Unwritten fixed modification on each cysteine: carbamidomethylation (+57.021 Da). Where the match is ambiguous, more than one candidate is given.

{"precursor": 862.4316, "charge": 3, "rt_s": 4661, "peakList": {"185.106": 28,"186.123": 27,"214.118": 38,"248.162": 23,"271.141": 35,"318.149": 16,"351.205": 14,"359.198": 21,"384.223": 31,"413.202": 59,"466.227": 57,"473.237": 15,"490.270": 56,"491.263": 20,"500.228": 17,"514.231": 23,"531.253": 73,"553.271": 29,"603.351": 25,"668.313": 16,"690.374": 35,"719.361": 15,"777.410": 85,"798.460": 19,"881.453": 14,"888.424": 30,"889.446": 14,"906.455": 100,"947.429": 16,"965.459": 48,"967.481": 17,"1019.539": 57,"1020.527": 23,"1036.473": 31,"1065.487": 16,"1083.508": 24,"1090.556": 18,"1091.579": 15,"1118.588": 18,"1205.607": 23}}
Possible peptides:
#1 NVGLM(ox)PGPVDSPSLDAIESSINQTK (prob. 99%)
Mods: oxidation on M5; Monoisotopic mass: 2584.2690 Da; Precursor error: +1.5 ppm; Source protein: Endolytic murein transglycosylase (mltG, Q8CYJ8); Neutral mass: 2584.273 Da; Order not shown by the fragments: N1-V2, P6-V9, D10-S11, P12-L14, N22-Q23, T24-K25
What each peak is:
* 186.123 = a2
* 214.118 = b2
* 248.162 = y2
* 271.141 = b3
* 318.149 = GLM(ox) internal
* 351.205 = PGPV internal
* 359.198 = y3-NH3
* 384.223 = b4
* 413.202 = PSLD internal
* 466.227 = PGPVD internal
* 473.237 = y4-NH3
* 490.270 = y4
* 514.231 = b5-NH3
* 531.253 = b5
* 603.351 = y5
* 668.313 = b7-NH3
* 690.374 = y6
* 777.410 = y7
* 881.453 = b9
* 888.424 = y8-H2O
* 906.455 = y8
* 1019.539 = y9
* 1065.487 = b11-H2O
* 1083.508 = b11
* 1090.556 = y10
* 1205.607 = y11

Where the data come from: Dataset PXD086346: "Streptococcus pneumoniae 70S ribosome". Organism: Streptococcus pneumoniae TIGR4. Experimental condition: strain: TIGR4; material: purified 70S ribosome; extract: in-gel trypsin digest, three gel slices. enzyme=trypsin. Measured on Q Exactive HF.